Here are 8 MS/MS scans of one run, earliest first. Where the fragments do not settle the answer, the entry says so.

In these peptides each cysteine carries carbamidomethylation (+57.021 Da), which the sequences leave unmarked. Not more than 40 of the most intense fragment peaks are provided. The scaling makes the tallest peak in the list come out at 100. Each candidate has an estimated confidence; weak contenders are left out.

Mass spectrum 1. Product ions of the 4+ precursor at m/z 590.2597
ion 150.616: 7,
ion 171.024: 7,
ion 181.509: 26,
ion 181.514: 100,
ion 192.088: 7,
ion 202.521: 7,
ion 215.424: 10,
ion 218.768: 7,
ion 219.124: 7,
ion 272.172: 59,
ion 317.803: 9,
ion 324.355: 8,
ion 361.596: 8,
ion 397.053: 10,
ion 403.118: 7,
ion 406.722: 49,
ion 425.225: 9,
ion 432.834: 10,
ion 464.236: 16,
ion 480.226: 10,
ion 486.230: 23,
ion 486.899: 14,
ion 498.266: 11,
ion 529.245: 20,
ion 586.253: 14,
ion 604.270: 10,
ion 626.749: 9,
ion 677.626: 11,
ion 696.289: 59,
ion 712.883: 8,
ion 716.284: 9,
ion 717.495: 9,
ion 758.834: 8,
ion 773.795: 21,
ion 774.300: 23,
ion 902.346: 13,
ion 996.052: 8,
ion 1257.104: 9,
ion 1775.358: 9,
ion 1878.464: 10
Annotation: 272.172 = y2 | 498.266 = y4 | 406.722 = y7(2+) | 464.236 = y8(2+) | 486.230 = y12(3+) | 529.245 = y13(3+) | 902.346 = b8 | 716.284 = b12(2+) | 773.795 = b13(2+) | 696.289 = b18(3+) | 774.300 = b13(2+) iso1
Peptide candidates:
#1 RGDEEADEEREDDASRPEPR 90%
Protein: Uncharacterized protein (CHLRE_01g034500v5, A0A2K3E742)

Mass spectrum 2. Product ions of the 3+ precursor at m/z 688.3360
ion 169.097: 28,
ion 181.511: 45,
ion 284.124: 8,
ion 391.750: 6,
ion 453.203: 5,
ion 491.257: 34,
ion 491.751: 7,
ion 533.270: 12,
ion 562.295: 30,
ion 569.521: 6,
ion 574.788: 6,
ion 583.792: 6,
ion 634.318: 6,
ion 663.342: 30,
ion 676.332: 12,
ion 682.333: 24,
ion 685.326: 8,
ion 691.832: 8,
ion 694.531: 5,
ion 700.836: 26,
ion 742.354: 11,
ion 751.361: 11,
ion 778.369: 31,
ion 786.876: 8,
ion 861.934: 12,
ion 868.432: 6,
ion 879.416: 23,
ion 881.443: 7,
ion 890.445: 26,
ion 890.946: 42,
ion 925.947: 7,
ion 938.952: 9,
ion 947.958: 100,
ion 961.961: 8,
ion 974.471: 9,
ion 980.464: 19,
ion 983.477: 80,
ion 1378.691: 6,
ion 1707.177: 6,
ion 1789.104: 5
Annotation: none
Peptide candidates: no confident match

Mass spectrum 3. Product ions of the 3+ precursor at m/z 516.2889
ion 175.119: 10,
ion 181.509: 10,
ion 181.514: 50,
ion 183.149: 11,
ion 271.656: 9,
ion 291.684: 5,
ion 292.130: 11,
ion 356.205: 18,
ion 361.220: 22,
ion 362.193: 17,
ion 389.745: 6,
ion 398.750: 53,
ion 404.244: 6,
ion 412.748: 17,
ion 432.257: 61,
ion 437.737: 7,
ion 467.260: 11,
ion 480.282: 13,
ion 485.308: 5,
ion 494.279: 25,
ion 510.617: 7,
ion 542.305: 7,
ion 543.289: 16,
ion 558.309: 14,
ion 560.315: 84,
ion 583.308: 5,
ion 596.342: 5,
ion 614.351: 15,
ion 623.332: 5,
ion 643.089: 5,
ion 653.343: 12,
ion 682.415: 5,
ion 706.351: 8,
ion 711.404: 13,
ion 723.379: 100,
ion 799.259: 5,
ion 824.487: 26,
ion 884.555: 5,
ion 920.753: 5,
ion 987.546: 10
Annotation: 175.119 = y1 | 361.220 = y3 | 432.257 = y4 | 560.315 = y5 | 723.379 = y6 | 362.193 = y6(2+) | 467.260 = y8(2+) | 653.343 = y11(2+) | 485.308 = b4 | 614.351 = b5 | 711.404 = b6 | 356.205 = b6(2+) | 824.487 = b7 | 412.748 = b7(2+) | 987.546 = b8 | 494.279 = b8(2+) | 558.309 = b9(2+) | 542.305 = y5-18 | 543.289 = y5-17 | 271.656 = y5-18(2+) | 706.351 = y6-17 | 596.342 = b5-18 | 510.617 = parent-17(3+) | 292.130 = int YQ
Peptide candidates:
#1 LKKDEPIYQASVR 99%

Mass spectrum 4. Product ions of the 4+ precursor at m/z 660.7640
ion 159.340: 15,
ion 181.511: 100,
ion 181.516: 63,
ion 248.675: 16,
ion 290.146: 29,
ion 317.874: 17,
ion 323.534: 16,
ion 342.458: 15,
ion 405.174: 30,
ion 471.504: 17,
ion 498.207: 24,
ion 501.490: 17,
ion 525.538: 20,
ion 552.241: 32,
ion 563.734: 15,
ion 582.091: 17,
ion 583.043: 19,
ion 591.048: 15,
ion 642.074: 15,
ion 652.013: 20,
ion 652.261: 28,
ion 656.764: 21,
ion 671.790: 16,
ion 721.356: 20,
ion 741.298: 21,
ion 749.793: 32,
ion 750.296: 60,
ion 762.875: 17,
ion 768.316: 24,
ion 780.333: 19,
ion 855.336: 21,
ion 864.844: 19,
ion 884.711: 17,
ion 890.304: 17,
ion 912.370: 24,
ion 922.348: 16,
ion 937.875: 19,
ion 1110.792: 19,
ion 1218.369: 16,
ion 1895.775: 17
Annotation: 290.146 = y2 | 405.174 = y3 | 552.241 = y4 | 768.316 = y6 | 749.793 = y14(2+) | 864.844 = y16(2+) | 922.348 = y17(2+) | 912.370 = b9 | 855.336 = b18(2+) | 498.207 = b10-18(2+)
Peptide candidates:
#1 EGVHSTDADTEGGGHSDGYSEFDDR 90%
Protein: EF-hand domain-containing protein (CHLRE_12g545500v5, A0A2K3D6K7)

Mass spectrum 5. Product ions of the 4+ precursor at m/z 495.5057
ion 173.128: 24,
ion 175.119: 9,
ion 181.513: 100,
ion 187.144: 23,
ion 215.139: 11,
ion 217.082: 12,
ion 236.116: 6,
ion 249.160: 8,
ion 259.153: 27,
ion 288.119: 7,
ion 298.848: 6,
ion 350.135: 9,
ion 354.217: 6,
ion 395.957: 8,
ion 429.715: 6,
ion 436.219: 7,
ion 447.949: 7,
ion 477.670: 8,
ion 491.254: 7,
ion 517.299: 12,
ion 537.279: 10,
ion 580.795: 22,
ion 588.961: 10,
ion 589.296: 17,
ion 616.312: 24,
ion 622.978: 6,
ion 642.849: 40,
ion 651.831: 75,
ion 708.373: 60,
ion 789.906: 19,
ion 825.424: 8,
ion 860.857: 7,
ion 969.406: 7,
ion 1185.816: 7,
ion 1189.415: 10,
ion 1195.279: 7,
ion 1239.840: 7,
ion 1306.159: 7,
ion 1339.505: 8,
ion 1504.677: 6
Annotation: 175.119 = y1 | 517.299 = y3 | 259.153 = y3(2+) | 429.715 = y6(2+) | 537.279 = y8(2+) | 580.795 = y9(2+) | 616.312 = y10(2+) | 651.831 = y11(2+) | 708.373 = y12(2+) | 789.906 = y13(2+) | 825.424 = y14(2+) | 588.961 = y15(3+) | 215.139 = b2 | 187.144 = a2 | 491.254 = parent-17(4+) | 217.082 = int TD | 288.119 = int TDA | 350.135 = int DAY | 589.296 = y15(3+) iso1
Peptide candidates:
#1 LTDAYLAASSKPEDWRR 99%
Protein: Uncharacterized protein (CHLRE_09g392282v5, A0A2K3DE97)

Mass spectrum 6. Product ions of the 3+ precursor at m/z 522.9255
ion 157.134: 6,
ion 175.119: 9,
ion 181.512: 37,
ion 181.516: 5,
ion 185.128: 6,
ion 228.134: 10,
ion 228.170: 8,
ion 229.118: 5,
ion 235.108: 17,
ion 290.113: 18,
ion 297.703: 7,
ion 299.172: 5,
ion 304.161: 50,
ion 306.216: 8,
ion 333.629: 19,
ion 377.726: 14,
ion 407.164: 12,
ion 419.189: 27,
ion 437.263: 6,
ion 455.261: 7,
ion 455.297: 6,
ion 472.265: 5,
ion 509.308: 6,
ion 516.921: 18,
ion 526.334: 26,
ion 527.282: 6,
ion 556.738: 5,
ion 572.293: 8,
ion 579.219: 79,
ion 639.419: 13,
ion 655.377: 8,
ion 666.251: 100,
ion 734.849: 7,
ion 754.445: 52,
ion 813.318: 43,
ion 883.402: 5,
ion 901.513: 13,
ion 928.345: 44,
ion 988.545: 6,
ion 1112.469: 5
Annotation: 175.119 = y1 | 304.161 = y2 | 419.189 = y3 | 579.219 = y4 | 290.113 = y4(2+) | 666.251 = y5 | 333.629 = y5(2+) | 813.318 = y6 | 407.164 = y6(2+) | 928.345 = y7 | 1112.469 = y9 | 556.738 = y9(2+) | 228.170 = b2 | 455.297 = b4 | 526.334 = b5 | 639.419 = b6 | 754.445 = b7 | 377.726 = b7(2+) | 901.513 = b8 | 988.545 = b9 | 509.308 = b5-17 | 516.921 = parent-18(3+) | 157.134 = int AL-28 | 185.128 = int AL | 228.134 = int VQ | 229.118 = int LD | 235.108 = int FS | 299.172 = int VQA
Peptide candidates:
#1 VKVQALDFSCDER 99%

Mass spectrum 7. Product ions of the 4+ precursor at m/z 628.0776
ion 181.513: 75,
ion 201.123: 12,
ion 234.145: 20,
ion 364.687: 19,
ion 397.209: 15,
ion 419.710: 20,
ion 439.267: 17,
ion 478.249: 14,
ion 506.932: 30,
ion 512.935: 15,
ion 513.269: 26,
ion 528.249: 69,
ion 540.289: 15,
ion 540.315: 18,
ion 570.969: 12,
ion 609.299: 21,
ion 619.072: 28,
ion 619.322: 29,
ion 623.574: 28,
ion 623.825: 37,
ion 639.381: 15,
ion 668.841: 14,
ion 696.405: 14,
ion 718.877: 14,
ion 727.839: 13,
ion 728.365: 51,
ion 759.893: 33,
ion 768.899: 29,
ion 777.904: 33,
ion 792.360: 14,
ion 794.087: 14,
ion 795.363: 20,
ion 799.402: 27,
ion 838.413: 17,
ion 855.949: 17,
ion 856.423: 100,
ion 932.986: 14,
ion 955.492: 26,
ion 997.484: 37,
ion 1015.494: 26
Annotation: 234.145 = y2 | 397.209 = y3 | 528.249 = y4 | 728.365 = y6 | 364.687 = y6(2+) | 799.402 = y7 | 856.423 = y8 | 955.492 = y9 | 478.249 = y9(2+) | 794.087 = y22(3+) | 1015.494 = b9 | 777.904 = b14(2+) | 855.949 = b16(2+) | 570.969 = b16(3+) | 838.413 = y8-18 | 419.710 = y8-18(2+) | 997.484 = b9-18 | 668.841 = b12-18(2+) | 768.899 = b14-18(2+) | 932.986 = b18-18(2+) | 623.574 = parent-18(4+) | 623.825 = parent-17(4+) | 201.123 = int VT | 439.267 = int VKPN
Peptide candidates:
#1 EDEETKALVKPNVTVGATVMYSK 90%
Protein: 20 kDa chaperonin, chloroplastic (CHLRE_08g358562v5, A0A2K3DG79)

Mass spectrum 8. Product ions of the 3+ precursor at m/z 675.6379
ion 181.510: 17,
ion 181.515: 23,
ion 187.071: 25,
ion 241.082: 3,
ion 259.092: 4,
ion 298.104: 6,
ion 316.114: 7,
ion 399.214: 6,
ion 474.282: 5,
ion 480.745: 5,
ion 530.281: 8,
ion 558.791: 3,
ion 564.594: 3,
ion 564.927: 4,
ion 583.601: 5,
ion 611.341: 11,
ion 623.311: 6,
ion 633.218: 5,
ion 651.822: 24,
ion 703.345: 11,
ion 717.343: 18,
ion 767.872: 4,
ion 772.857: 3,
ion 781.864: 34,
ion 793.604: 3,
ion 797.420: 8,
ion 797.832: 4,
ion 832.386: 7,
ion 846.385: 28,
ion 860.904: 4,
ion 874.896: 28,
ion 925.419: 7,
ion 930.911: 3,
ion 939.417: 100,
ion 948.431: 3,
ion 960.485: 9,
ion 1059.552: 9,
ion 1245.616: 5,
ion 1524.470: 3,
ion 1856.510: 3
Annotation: none
Peptide candidates: no reliable match

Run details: Source organism: Chlamydomonas reinhardtii. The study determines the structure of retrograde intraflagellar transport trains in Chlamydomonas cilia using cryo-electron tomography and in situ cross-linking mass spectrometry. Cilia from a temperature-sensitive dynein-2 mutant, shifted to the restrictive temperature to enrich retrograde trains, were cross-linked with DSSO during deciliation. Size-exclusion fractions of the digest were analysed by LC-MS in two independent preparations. The sample: strain: CC-4422 (dhc1b-3, mt+); genotype: dhc1b-3 temperature-sensitive dynein-2 heavy chain mutant; material: cilia; treatment: 34 °C for 10 hours, in situ DSSO cross-linking; medium: Tris-acetate-phosphate (TAP); extract: DSSO cross-linked peptides, size exclusion chromatography fraction; fraction: SEC A2. The digestion used trypsin. Instrument for these spectra: Orbitrap Eclipse.